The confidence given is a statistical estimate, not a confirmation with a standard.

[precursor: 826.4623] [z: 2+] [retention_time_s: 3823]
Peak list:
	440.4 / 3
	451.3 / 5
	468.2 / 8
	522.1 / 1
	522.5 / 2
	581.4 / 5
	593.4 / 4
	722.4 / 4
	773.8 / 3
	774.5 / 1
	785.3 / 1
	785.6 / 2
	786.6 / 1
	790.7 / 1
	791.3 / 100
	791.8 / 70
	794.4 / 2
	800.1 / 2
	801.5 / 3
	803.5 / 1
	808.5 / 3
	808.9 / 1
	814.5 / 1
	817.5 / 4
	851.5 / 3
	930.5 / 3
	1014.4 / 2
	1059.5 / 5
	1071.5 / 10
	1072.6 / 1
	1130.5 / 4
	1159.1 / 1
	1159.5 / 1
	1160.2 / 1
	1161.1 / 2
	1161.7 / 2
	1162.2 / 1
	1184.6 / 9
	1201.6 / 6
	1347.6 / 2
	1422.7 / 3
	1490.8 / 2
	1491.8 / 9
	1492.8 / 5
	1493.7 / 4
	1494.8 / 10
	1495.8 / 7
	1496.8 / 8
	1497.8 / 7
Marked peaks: {"y7": 1071.5, "y8": 1184.6, "b1": 468.2, "b8": 1201.6, "b6": 1059.5, "b2": 581.4, "y1": 451.3, "y3": 593.4, "b7": 1130.5, "y4": 722.4, "p-H2O 2+": 817.5, "b5": 930.5, "b4": 801.5, "y5": 851.5, "a1": 440.4, "y7 isotope": 1072.6}
Candidate sequences:
  (tmtpro)-YIGYEEAAK(tmtpro), 0.99
Chemical formula: C64[13C]14H120N12[15N]4O22
Theoretical neutral mass: 1650.9114 Da
Mass error: -0.8 ppm
Share of listed intensity explained: 23%
Bond coverage: 7 of 8
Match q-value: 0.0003
Protein match: Fumarate hydratase class II (fumC, A0ABY3WEU4)
Residues: 419-427
Measured neutral mass: 1650.910 Da
Order not fixed by the main ion series: G3-Y4

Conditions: Source organism: Streptomyces formicae. Experimental condition: material: whole-cell biomass; medium: SFM agar; time: 5 days growth. Digest: trypsin. Fragment spectra were generated by CID and measured on Orbitrap Eclipse. Fragment masses are of low resolution, good to about 0.5 m/z.